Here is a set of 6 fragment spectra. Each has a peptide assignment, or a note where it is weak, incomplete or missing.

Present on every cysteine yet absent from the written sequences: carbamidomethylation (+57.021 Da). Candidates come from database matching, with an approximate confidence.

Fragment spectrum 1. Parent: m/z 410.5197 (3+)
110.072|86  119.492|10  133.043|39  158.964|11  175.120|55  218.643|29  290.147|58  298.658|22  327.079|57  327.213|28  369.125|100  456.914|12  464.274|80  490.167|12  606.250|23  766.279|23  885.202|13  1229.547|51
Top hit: RGLHCNSDDR
Certainty: 99%
Next best: n/a
Species: Pseudomonas aeruginosa; Precursor neutral mass: 1228.537 Da; Stretches of unproven order: R1-L3, N6-D8
Peak labels: {"y1": 175.12, "y2": 290.15, "y5": 606.25, "y6": 766.28, "b3": 327.21, "b4": 464.27, "prec": 1229.55, "Imm-H": 110.07, "Imm-C(cam)": 133.04}

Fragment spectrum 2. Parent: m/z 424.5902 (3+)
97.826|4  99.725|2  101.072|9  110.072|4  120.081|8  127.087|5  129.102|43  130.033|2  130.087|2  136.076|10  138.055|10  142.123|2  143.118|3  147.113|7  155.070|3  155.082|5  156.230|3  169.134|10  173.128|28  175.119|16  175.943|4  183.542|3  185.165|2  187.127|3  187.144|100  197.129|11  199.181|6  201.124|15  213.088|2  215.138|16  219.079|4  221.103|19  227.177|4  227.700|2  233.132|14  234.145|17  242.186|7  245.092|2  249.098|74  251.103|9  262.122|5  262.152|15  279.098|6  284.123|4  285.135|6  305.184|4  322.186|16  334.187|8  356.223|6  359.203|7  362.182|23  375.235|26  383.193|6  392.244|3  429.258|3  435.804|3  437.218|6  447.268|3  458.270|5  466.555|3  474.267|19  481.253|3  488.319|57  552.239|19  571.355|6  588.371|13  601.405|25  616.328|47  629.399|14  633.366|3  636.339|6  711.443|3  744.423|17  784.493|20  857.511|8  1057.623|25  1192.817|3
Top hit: TLSIIKPDAVSK
Certainty: 99%
Next best: n/a
Species: Pseudomonas aeruginosa; Precursor neutral mass: 1270.749 Da; Stretches of unproven order: T1-L2, S3-I4, P7-V10
Peak labels: {"y1": 147.11, "y2": 234.15, "y6": 616.33, "y7": 744.42, "y8": 857.51, "y8(2+)": 429.26, "y10": 1057.62, "b2": 215.14, "y1-H2O": 129.10, "y1-NH3": 130.09, "b2-H2O": 197.13, "a2": 187.14, "int PDA": 284.12, "int PDAV": 383.19}

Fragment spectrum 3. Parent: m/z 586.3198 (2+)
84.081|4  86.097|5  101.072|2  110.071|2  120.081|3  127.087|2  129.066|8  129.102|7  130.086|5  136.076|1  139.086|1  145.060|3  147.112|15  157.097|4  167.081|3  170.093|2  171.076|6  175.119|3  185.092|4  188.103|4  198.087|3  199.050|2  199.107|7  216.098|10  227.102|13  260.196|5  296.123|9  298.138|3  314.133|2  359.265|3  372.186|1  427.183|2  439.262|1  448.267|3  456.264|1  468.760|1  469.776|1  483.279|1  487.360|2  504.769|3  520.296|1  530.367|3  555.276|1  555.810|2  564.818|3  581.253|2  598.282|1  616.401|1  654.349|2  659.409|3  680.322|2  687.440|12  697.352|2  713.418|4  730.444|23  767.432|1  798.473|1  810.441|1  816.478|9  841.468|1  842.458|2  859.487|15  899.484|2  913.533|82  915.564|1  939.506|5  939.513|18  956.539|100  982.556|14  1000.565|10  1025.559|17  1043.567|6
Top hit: unidentified
Precursor neutral mass: 1170.625 Da

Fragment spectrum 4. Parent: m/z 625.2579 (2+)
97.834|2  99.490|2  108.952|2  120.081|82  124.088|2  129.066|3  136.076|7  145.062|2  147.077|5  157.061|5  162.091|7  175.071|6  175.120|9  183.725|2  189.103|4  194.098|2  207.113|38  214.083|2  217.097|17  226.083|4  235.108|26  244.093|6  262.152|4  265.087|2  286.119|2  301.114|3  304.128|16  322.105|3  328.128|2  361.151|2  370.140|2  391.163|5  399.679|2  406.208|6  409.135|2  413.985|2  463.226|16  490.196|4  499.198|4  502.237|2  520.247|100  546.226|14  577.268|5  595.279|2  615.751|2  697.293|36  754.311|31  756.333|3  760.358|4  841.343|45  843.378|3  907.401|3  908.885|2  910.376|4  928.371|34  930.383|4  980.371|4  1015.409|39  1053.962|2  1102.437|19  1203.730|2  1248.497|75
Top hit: unassigned
Precursor neutral mass: 1248.501 Da

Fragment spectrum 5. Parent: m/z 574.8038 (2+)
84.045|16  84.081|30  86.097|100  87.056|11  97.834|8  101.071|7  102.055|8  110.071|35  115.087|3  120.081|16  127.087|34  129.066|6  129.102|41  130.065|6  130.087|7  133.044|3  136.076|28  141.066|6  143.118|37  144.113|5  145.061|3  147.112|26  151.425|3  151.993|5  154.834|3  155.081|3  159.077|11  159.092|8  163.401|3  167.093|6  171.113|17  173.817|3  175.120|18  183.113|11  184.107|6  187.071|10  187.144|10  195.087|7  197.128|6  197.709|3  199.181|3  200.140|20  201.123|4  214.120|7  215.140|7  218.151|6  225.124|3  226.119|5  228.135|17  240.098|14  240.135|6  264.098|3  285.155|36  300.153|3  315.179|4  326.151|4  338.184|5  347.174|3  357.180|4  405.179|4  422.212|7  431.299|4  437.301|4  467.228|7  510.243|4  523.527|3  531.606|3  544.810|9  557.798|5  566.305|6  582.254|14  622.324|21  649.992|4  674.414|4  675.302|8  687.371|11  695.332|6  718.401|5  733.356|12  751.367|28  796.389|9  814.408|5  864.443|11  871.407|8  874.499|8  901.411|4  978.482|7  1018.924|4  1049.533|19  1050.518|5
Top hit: GINIESIM[Oxidation]QK
Certainty: 80%
Next best: n/a
Precursor neutral mass: 1147.593 Da
Peak labels: {"y1": 147.11, "y3": 422.21, "y5": 622.32, "y6": 751.37, "y7": 864.44, "y8": 978.48, "b2": 171.11, "b3": 285.16, "y1-H2O": 129.10, "y1-NH3": 130.09, "y3-NH3": 405.18, "y6-CH4SO": 687.37, "y6-H2O": 733.36, "a2": 143.12, "Imm-E-H2O": 84.05, "Imm-K-NH3": 84.08, "Imm-L/I": 86.10, "Imm-N": 87.06, "Imm-Q": 101.07, "Imm-E": 102.06}

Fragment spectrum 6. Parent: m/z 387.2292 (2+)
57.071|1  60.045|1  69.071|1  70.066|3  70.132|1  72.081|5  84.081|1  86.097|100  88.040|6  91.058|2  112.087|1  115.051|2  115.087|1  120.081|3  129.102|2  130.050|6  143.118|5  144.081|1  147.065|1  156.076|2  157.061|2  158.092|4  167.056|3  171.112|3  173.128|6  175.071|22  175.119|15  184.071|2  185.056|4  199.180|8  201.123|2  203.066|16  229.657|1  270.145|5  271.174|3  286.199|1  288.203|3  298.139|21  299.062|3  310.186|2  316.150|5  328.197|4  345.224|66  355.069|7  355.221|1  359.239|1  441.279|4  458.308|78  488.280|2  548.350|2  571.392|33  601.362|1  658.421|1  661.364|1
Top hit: DSLIGLR
Certainty: 95%
Next best: n/a
Precursor neutral mass: 772.444 Da; Stretches of unproven order: none
Peak labels: {"y1": 175.12, "y2": 288.20, "y3": 345.22, "y4": 458.31, "y4(2+)": 229.66, "y5": 571.39, "y5(2+)": 286.20, "y6": 658.42, "b2": 203.07, "b3": 316.15, "y1-NH3": 158.09, "y2-NH3": 271.17, "y3-NH3": 328.20, "y4-NH3": 441.28, "b2-H2O": 185.06, "b3-H2O": 298.14, "a1": 88.04, "a2": 175.07, "int IG-CO": 143.12, "int IG": 171.11, "int SL-CO": 173.13, "int SL": 201.12, "Imm-S": 60.05, "Imm-L/I": 86.10, "Imm-R-NH3": 112.09}

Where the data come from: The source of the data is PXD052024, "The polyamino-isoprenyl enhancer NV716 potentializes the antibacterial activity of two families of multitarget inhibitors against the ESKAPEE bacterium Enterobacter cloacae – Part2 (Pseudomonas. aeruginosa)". Sample organism: Pseudomonas aeruginosa BWHPSA046. Target proteins of the cyclophostin/cyclipostin analog inhibitor probe CyC32yne were captured from a total lysate of Pseudomonas aeruginosa PAO1 by click-chemistry activity-based protein profiling. Probe-treated lysate was compared with a DMSO control lysate by label-free proteomics. The protease used was trypsin. Instrument of acquisition: Q Exactive Plus. The peak lists were processed by MaxQuant, which moves fragments of known charge to their 1+ m/z.